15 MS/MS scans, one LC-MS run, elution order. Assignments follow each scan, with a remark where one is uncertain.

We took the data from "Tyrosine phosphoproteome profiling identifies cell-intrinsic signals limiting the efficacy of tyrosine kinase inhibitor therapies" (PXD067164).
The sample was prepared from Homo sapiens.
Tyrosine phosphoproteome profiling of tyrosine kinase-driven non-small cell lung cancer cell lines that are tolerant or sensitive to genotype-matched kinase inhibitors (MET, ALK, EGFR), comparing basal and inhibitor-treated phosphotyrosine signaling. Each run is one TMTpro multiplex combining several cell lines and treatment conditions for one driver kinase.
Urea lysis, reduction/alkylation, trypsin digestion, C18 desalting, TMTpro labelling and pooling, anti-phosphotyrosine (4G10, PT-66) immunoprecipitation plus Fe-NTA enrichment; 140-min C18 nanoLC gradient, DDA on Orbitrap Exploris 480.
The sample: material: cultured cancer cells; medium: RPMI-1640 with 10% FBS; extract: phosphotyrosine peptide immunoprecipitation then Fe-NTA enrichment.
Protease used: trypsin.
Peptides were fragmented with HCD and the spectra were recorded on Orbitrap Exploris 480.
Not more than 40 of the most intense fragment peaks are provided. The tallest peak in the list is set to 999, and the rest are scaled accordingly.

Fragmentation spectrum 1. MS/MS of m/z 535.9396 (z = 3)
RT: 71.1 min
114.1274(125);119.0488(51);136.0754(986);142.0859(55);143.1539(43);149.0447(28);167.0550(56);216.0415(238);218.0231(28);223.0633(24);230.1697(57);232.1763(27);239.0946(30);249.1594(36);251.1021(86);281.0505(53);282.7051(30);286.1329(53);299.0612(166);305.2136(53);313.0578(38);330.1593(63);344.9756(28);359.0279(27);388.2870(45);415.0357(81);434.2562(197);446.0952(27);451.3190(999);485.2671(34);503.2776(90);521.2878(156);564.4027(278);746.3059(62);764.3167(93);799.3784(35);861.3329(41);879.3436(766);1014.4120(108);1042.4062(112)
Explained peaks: [(451.32, "y(1) +K[+304.2071]"), (564.40, "y(2) +L"), (282.71, "y(2)^2"), (434.26, "b(1) +[+304.2071]-E"), (521.29, "b(2) +S"), (764.32, "b(3) +Y[+79.9663]"), (879.34, "b(4) +D"), (1042.41, "b(5) +Y"), (746.31, "b(3)-H2O"), (861.33, "b(4)-H2O"), (1014.41, "a(5)"), (503.28, "prec-H3PO4^3"), (446.10, "int(SY[+79.9663]D)"), (136.08, "Y immonium"), (216.04, "Y(ph) immonium"), (305.21, "cleaved tag")]
Top candidate: [+304.2071]-ESY[+79.9663]DYLK[+304.2071], very high, 99%
Formula: C58[13C]14H111N10[15N]4O24P
Precursor error: -0.9 ppm

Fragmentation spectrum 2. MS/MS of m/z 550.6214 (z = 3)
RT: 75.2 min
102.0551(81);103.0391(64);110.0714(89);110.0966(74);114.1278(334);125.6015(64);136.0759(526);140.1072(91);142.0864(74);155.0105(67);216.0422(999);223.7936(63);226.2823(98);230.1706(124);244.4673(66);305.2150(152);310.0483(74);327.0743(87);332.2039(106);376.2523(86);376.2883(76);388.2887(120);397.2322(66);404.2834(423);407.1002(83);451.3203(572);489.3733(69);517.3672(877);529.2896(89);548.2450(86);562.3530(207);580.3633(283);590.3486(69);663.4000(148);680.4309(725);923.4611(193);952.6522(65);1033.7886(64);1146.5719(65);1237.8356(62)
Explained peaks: [(451.32, "y(1) +K[+304.2071]"), (580.36, "y(2) +E"), (404.28, "b(1) +[+304.2071]-V"), (517.37, "b(2) +L"), (680.43, "b(3) +Y"), (923.46, "b(4) +Y[+79.9663]"), (562.35, "y(2)-H2O"), (663.40, "y(3)-CH4SO"), (376.29, "a(1)"), (489.37, "a(2)"), (529.29, "prec-CH4SO^3"), (407.10, "int(YY[+79.9663])"), (102.06, "E immonium"), (136.08, "Y immonium"), (216.04, "Y(ph) immonium"), (305.22, "cleaved tag")]
Top candidate: [+304.2071]-VLYY[+79.9663]M[+15.9949]EK[+304.2071], very high, 99%
Formula: C61[13C]14H119N10[15N]4O22PS
Precursor error: -0.5 ppm

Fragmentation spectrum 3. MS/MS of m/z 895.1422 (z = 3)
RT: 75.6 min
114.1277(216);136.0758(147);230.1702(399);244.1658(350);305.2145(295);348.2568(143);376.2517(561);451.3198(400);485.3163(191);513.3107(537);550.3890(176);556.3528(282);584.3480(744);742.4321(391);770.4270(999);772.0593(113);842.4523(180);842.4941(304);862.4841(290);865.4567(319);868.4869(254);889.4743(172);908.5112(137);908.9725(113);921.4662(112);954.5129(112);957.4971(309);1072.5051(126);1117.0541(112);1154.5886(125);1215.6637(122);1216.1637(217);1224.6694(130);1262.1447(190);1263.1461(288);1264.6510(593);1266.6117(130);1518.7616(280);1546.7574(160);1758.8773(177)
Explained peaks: [(451.32, "y(1) +K[+304.2071]"), (550.39, "y(2) +V"), (842.49, "y(4) +YE"), (865.46, "y(8)^2"), (908.97, "y(9)^2 +S"), (957.50, "y(10)^2 +P"), (1154.59, "y(13)^2 +HAW"), (376.25, "b(1) +[+304.2071]-A"), (513.31, "b(2) +H"), (584.35, "b(3) +A"), (770.43, "b(4) +W"), (954.51, "b(6) +PS"), (921.47, "b(10)^2"), (1117.05, "b(13)^2 +YEV"), (348.26, "a(1)"), (485.32, "a(2)"), (556.35, "a(3)"), (742.43, "a(4)"), (862.48, "prec-H3PO4^3"), (889.47, "prec-NH3^3"), (1072.51, "int(PSPY[+79.9663]K[+304.2071]D)"), (136.08, "Y immonium"), (305.21, "cleaved tag")]
Top candidate: [+304.2071]-AHAWPSPY[+79.9663]K[+304.2071]DYEVK[+304.2071], very high, 99%
Formula: C104[13C]21H187N22[15N]6O34P
Precursor error: +0.7 ppm

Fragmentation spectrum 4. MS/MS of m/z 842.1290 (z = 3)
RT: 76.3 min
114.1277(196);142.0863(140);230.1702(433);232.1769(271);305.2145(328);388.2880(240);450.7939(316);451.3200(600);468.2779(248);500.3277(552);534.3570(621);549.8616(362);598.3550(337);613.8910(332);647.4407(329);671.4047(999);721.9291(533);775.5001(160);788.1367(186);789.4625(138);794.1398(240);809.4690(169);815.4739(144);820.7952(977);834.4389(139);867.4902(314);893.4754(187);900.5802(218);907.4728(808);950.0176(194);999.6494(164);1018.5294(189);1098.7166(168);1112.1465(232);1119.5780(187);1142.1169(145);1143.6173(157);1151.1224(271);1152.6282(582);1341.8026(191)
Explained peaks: [(451.32, "y(1) +K[+304.2071]"), (598.36, "y(2) +M[+15.9949]"), (468.28, "b(1) +[+304.2071]-Y"), (900.58, "b(2) +K[+304.2071]"), (450.79, "b(2)^2"), (999.65, "b(3) +V"), (500.33, "b(3)^2"), (1098.72, "b(4) +V"), (549.86, "b(4)^2"), (613.89, "b(5)^2 +Q"), (1341.80, "b(6) +D"), (671.40, "b(6)^2"), (721.93, "b(7)^2 +T"), (907.47, "b(9)^2 +Y[+79.9663]Q"), (534.36, "y(2)-CH4SO"), (647.44, "y(3)-CH4SO"), (775.50, "y(4)-CH4SO"), (1018.53, "y(5)-CH4SO"), (1119.58, "y(6)-CH4SO"), (834.44, "b(8)-H2O^2"), (809.47, "prec-H3PO4^3"), (820.80, "prec-CH4SO^3"), (305.21, "cleaved tag")]
Top candidate: [+304.2071]-YK[+304.2071]VVQDTY[+79.9663]QIM[+15.9949]K[+304.2071], very high, 99%
Formula: C93[13C]21H186N19[15N]6O33PS
Precursor error: +0.9 ppm

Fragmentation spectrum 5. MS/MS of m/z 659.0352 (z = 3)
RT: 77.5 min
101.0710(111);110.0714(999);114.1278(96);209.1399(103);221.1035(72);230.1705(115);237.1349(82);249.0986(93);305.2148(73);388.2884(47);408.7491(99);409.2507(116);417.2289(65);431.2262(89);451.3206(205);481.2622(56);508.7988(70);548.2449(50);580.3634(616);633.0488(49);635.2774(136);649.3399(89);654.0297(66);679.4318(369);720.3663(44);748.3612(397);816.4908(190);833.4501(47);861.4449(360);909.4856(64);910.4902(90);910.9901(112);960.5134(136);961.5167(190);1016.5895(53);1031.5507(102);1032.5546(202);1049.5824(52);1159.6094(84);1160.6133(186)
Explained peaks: [(451.32, "y(1) +K[+304.2071]"), (580.36, "y(2) +E"), (679.43, "y(3) +V"), (816.49, "y(4) +H"), (408.75, "y(4)^2"), (548.24, "b(1) +[+304.2071]-Y[+79.9663]"), (635.28, "b(2) +S"), (748.36, "b(3) +L"), (861.44, "b(4) +I"), (960.51, "b(5) +V"), (1031.55, "b(6) +A"), (1159.61, "b(7) +Q"), (720.37, "a(3)"), (833.45, "a(4)"), (209.14, "int(HV-CO)"), (237.13, "int(HV)"), (101.07, "Q immonium"), (110.07, "H immonium"), (305.21, "cleaved tag")]
Top candidate: [+304.2071]-Y[+79.9663]SLIVAQHVEK[+304.2071], very high, 99%
Formula: C75[13C]14H146N17[15N]4O26P
Precursor error: +0.1 ppm

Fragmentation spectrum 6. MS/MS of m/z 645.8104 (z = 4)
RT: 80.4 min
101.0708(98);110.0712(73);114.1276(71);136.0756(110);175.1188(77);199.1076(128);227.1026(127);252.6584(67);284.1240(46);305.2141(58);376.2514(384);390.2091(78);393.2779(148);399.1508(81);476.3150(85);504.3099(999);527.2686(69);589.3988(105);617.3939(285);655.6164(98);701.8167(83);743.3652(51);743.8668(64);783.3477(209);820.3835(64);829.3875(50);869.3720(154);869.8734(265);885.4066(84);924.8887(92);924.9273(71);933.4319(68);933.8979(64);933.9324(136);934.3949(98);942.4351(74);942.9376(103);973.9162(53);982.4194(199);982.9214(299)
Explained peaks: [(175.12, "y(1) +R"), (390.21, "y(4) +SAG"), (527.27, "y(5) +H"), (701.82, "y(11)^2"), (783.35, "y(12)^2 +Y"), (869.37, "y(14)^2 +GD"), (933.90, "y(15)^2 +E"), (982.42, "y(16)^2 +P"), (376.25, "b(1) +[+304.2071]-A"), (504.31, "b(2) +Q"), (617.39, "b(3) +I"), (924.89, "y(15)-H2O^2"), (476.32, "a(2)"), (589.40, "a(3)"), (199.11, "int(PE-CO)"), (227.10, "int(PE)"), (284.12, "int(PEG)"), (399.15, "int(PEGD)"), (101.07, "Q immonium"), (110.07, "H immonium"), (136.08, "Y immonium"), (305.21, "cleaved tag"), (869.87, "y(14)^2 13C"), (934.39, "y(15)^2 13C"), (982.92, "y(16)^2 13C")]
Top candidate: [+304.2071]-AQIPEGDYLSY[+79.9663]REFHSAGR, moderate, 80% or [+304.2071]-AQIPEGDYLS[+79.9663]YREFHSAGR, very low, 10% or [+304.2071]-AQIPEGDY[+79.9663]LSYREFHSAGR, very low, 10%

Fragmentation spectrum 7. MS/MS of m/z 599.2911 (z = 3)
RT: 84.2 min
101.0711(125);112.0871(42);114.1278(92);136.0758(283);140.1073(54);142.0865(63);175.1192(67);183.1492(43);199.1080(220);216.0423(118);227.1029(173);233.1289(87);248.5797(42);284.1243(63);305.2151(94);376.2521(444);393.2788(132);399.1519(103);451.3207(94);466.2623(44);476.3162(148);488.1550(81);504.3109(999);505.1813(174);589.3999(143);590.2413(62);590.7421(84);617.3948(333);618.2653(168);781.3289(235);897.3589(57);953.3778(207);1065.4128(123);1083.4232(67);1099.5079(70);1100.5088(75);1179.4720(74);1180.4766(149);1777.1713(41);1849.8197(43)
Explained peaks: [(175.12, "y(1) +R"), (505.18, "y(3) +SY[+79.9663]"), (618.27, "y(4) +L"), (781.33, "y(5) +Y"), (953.38, "y(7) +GD"), (1179.47, "y(9) +PE"), (590.24, "y(9)^2"), (376.25, "b(1) +[+304.2071]-A"), (504.31, "b(2) +Q"), (617.39, "b(3) +I"), (488.16, "y(3)-NH3"), (476.32, "a(2)"), (589.40, "a(3)"), (199.11, "int(PE-CO)"), (227.10, "int(PE)"), (284.12, "int(PEG)"), (399.15, "int(PEGD)"), (101.07, "Q immonium"), (112.09, "R-NH3 immonium"), (136.08, "Y immonium"), (216.04, "Y(ph) immonium"), (305.22, "cleaved tag"), (590.74, "y(9)^2 13C")]
Top candidate: [+304.2071]-AQIPEGDYLSY[+79.9663]R, very high, 99%
Formula: C71[13C]7H120N17[15N]2O27P
Precursor error: +0.0 ppm

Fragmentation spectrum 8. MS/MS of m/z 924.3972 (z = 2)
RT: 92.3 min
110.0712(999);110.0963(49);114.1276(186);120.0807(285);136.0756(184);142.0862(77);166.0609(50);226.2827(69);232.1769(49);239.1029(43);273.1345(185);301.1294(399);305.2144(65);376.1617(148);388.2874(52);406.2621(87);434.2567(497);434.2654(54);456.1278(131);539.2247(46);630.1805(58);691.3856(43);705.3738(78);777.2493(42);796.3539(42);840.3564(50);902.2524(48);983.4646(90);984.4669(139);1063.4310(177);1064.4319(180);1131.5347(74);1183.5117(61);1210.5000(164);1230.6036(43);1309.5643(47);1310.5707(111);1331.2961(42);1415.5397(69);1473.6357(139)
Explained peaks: [(239.10, "y(2) +YG"), (376.16, "y(3) +H"), (539.22, "y(4) +Y"), (434.26, "b(1) +[+304.2071]-E"), (705.37, "b(4) +PSS"), (1063.43, "b(6) +Y[+79.9663]D"), (1210.50, "b(7) +F"), (1309.56, "b(8) +V"), (406.26, "a(1)"), (273.13, "int(YH-CO)"), (301.13, "int(YH)"), (630.18, "int(PSSY[+79.9663]D)"), (777.25, "int(PSSY[+79.9663]DF)"), (110.07, "H immonium"), (120.08, "F immonium"), (136.08, "Y immonium"), (305.21, "cleaved tag"), (1064.43, "b(6) 13C")]
Top candidate: [+304.2071]-EPSSY[+79.9663]DFVYHYG, very high, 99%
Formula: C77[13C]7H112N15[15N]2O28P
Precursor error: +1.2 ppm

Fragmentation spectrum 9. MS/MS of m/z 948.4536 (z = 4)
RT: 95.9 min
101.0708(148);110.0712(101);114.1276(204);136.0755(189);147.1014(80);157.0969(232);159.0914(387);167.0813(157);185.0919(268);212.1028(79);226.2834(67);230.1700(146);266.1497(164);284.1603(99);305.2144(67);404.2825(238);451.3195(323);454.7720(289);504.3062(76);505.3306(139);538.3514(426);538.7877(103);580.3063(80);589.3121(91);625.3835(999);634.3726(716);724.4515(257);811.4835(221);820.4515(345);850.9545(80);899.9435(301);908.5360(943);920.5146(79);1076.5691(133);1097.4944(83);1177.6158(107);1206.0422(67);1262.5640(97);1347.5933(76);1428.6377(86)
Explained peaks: [(451.32, "y(1) +K[+304.2071]"), (538.35, "y(2) +S"), (625.38, "y(3) +S"), (724.45, "y(4) +V"), (811.48, "y(5) +S"), (908.54, "y(6) +P"), (454.77, "y(6)^2"), (504.31, "y(7)^2 +V"), (404.28, "b(1) +[+304.2071]-V"), (505.33, "b(2) +T"), (634.37, "b(3) +E"), (820.45, "b(4) +W"), (1076.57, "b(6) +QQ"), (1177.62, "b(7) +T"), (1097.49, "b(15)^2"), (157.10, "int(PS-CO)"), (167.08, "int(PS-H2O)"), (185.09, "int(PS)"), (266.15, "int(VPS-H2O)"), (284.16, "int(VPS)"), (101.07, "Q immonium"), (110.07, "H immonium"), (136.08, "Y immonium"), (159.09, "W immonium"), (305.21, "cleaved tag")]
Top candidate: [+304.2071]-VTEWQQTYTY[+79.9663]DSGIHSGANTC[+57.0215]VPSVSSK[+304.2071], low, 45% or [+304.2071]-VTEWQQTY[+79.9663]TYDSGIHSGANTC[+57.0215]VPSVSSK[+304.2071], very low, 30% or [+304.2071]-VTEWQQTYT[+79.9663]YDSGIHSGANTC[+57.0215]VPSVSSK[+304.2071], very low, 10% or [+304.2071]-VTEWQQTYTYDS[+79.9663]GIHSGANTC[+57.0215]VPSVSSK[+304.2071], very low, 10%

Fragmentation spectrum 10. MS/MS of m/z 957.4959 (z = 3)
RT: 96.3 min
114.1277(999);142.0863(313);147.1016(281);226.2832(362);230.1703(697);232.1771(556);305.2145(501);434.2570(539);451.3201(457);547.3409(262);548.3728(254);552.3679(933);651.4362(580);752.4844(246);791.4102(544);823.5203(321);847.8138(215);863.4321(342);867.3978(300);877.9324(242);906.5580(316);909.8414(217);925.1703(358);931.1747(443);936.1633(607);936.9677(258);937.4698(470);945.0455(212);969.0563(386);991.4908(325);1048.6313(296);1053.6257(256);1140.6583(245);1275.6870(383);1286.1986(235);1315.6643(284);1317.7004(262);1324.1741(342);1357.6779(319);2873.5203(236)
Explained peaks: [(451.32, "y(1) +K[+304.2071]"), (552.37, "y(2) +T"), (651.44, "y(3) +V"), (752.48, "y(4) +T"), (823.52, "y(5) +A"), (434.26, "b(1) +[+304.2071]-E"), (547.34, "b(2) +I"), (791.41, "b(4) +ED"), (991.49, "b(6) +AE"), (906.56, "y(6)-CH4SO"), (1053.63, "y(7)-CH4SO"), (1140.66, "y(8)-CH4SO"), (936.16, "prec-CH4SO^3"), (305.21, "cleaved tag")]
Top candidate: [+304.2071]-EIEDAEK[+304.2071]Y[+79.9663]SFM[+15.9949]ATVTK[+304.2071], high, 85% or [+304.2071]-EIEDAEK[+304.2071]YS[+79.9663]FM[+15.9949]ATVTK[+304.2071], very low, 10%
Formula: C106[13C]21H204N21[15N]6O42PS
Precursor error: +0.6 ppm

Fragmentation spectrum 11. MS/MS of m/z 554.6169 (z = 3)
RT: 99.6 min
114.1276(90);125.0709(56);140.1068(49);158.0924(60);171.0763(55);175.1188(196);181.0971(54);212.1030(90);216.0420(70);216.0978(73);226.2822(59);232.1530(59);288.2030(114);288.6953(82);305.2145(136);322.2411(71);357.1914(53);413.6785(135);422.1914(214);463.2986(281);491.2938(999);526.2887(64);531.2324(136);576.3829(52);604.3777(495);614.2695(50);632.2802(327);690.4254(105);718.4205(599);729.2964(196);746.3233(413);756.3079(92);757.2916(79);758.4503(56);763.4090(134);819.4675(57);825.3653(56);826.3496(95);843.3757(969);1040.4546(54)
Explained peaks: [(175.12, "y(1) +R"), (288.20, "y(2) +L"), (531.23, "y(3) +Y[+79.9663]"), (632.28, "y(4) +T"), (746.32, "y(5) +N"), (843.38, "y(6) +P"), (422.19, "y(6)^2"), (491.29, "b(1) +[+304.2071]-W"), (604.38, "b(2) +L"), (718.42, "b(3) +N"), (819.47, "b(4) +T"), (158.09, "y(1)-NH3"), (614.27, "y(4)-H2O"), (729.30, "y(5)-NH3"), (825.37, "y(6)-H2O"), (826.35, "y(6)-NH3"), (413.68, "y(6)-NH3^2"), (1040.45, "y(8)-H2O"), (463.30, "a(1)"), (576.38, "a(2)"), (690.43, "a(3)"), (212.10, "int(PN)"), (216.10, "int(NT)"), (216.04, "Y(ph) immonium"), (305.21, "cleaved tag")]
Top candidate: [+304.2071]-WLNTPNTY[+79.9663]LR, very high, 99%
Formula: C67[13C]7H114N17[15N]2O22P
Precursor error: -0.6 ppm

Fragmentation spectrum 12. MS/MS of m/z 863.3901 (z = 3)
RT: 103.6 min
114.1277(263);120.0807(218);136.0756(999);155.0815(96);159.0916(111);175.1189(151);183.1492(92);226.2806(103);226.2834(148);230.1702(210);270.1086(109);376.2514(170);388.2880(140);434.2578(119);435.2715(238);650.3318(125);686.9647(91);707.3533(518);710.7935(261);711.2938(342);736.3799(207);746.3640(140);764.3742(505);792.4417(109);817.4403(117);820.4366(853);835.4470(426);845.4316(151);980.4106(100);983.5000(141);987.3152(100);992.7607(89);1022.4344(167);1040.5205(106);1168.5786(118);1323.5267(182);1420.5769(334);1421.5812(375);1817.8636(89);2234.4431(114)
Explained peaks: [(175.12, "y(1) +R"), (435.27, "y(3) +IF"), (1022.43, "y(7)"), (1323.53, "y(10) +GDE"), (1420.58, "y(11) +P"), (710.79, "y(11)^2"), (434.26, "b(1) +[+304.2071]-E"), (650.33, "b(3) +SE"), (707.35, "b(4) +G"), (820.44, "b(5) +L"), (983.50, "b(6) +Y"), (1040.52, "b(7) +G"), (1168.58, "b(8) +Q"), (792.44, "a(5)"), (155.08, "int(PG)"), (270.11, "int(PGD)"), (120.08, "F immonium"), (136.08, "Y immonium"), (711.29, "y(11)^2 13C"), (1421.58, "y(11) 13C")]
Top candidate: [+304.2071]-ESEGLYGQPGDETY[+79.9663]QDIFR, very high, 99%
Formula: C104[13C]7H164N25[15N]2O42P
Precursor error: +1.7 ppm

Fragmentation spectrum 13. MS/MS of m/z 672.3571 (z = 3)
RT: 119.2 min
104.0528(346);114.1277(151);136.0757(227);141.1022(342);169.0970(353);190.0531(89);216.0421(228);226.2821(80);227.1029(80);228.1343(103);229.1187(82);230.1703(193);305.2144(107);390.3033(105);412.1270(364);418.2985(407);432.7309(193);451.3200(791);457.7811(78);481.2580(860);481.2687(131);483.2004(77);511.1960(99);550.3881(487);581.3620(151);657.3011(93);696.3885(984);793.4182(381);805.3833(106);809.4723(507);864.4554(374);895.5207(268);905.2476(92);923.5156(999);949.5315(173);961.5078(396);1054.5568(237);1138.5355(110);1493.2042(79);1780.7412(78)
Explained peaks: [(451.32, "y(1) +K[+304.2071]"), (550.39, "y(2) +V"), (793.42, "y(3) +Y[+79.9663]"), (864.46, "y(4) +A"), (432.73, "y(4)^2"), (961.51, "y(5) +P"), (481.26, "y(5)^2"), (418.30, "b(1) +[+304.2071]-L"), (581.36, "b(2) +Y"), (696.39, "b(3) +D"), (809.47, "b(4) +L"), (923.52, "b(5) +N"), (1054.56, "b(6) +M"), (390.30, "a(1)"), (895.52, "a(5)"), (141.10, "int(PA-CO)"), (169.10, "int(PA)"), (228.13, "int(LN)"), (229.12, "int(DL)"), (412.13, "int(PAY[+79.9663])"), (511.20, "int(PAY[+79.9663]V)"), (104.05, "M immonium"), (136.08, "Y immonium"), (216.04, "Y(ph) immonium"), (305.21, "cleaved tag")]
Top candidate: [+304.2071]-LYDLNMPAY[+79.9663]VK[+304.2071], very high, 99%
Formula: C78[13C]14H146N15[15N]4O26PS
Precursor error: -0.1 ppm

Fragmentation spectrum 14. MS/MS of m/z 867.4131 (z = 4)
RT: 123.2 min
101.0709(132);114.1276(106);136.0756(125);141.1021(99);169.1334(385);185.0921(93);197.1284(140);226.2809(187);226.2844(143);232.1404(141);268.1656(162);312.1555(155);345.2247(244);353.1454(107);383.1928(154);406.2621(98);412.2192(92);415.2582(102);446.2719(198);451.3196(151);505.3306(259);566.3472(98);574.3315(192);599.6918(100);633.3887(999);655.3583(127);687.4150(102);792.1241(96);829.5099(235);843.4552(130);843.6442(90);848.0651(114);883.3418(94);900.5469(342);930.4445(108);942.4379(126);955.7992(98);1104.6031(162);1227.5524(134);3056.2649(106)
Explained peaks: [(232.14, "y(2) +GR"), (345.22, "y(3) +L"), (446.27, "y(4) +T"), (574.33, "y(5) +Q"), (687.42, "y(6) +I"), (930.44, "y(7) +Y[+79.9663]"), (406.26, "b(1) +[+304.2071]-T"), (505.33, "b(2) +V"), (633.39, "b(3) +Q"), (829.51, "b(5) +PV"), (900.55, "b(6) +A"), (1104.60, "b(8) +M[+15.9949]G"), (1227.55, "y(10)-H3PO4"), (169.13, "int(PV-CO)"), (197.13, "int(PV)"), (268.17, "int(PVA)"), (312.16, "int(PVD)"), (383.19, "int(PDGL)"), (101.07, "Q immonium"), (136.08, "Y immonium")]
Top candidate: [+304.2071]-TVQPVAM[+15.9949]GPDGLPVDASSVS[+79.9663]NNY[+79.9663]IQTLGR, moderate, 80% or another sequence or form, very low, 20%

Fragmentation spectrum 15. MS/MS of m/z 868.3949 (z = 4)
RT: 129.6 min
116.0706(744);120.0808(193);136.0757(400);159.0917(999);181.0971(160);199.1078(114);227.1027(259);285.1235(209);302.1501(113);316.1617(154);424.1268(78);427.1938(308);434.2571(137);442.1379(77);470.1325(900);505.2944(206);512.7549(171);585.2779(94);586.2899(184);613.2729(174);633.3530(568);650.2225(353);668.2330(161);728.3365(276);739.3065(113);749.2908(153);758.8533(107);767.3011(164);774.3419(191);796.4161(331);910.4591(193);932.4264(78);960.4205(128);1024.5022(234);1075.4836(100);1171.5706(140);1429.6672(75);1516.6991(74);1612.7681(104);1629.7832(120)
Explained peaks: [(116.07, "y(1) +P"), (302.15, "y(2) +W"), (728.34, "y(7)"), (1075.48, "y(10) +PSY"), (434.26, "b(1) +[+304.2071]-E"), (505.29, "b(2) +A"), (633.35, "b(3) +Q"), (796.42, "b(4) +Y"), (910.46, "b(5) +N"), (1024.50, "b(6) +N"), (1171.57, "b(7) +F"), (1429.67, "b(10) +SGN"), (1516.70, "b(11) +S"), (1629.78, "b(12) +L"), (613.27, "y(6)-H2O"), (960.42, "y(9)-H2O"), (1612.77, "b(12)-NH3"), (181.10, "int(PT-H2O)"), (199.11, "int(PT)"), (227.10, "int(PE)"), (424.13, "int(Y[+79.9663]PT-H2O)"), (427.19, "int(PGSGQ)"), (442.14, "int(Y[+79.9663]PT)"), (470.13, "int(PEY[+79.9663])"), (668.23, "int(PEY[+79.9663]PT)"), (767.30, "int(PEY[+79.9663]PTV)"), (120.08, "F immonium"), (136.08, "Y immonium"), (159.09, "W immonium")]
Top candidate: [+304.2071]-EAQYNNFSGNSLPEY[+79.9663]PTVPSYPGSGQWP, moderate, 75% or [+304.2071]-EAQYNNFSGNSLPEYPT[+79.9663]VPSYPGSGQWP, very low, 15%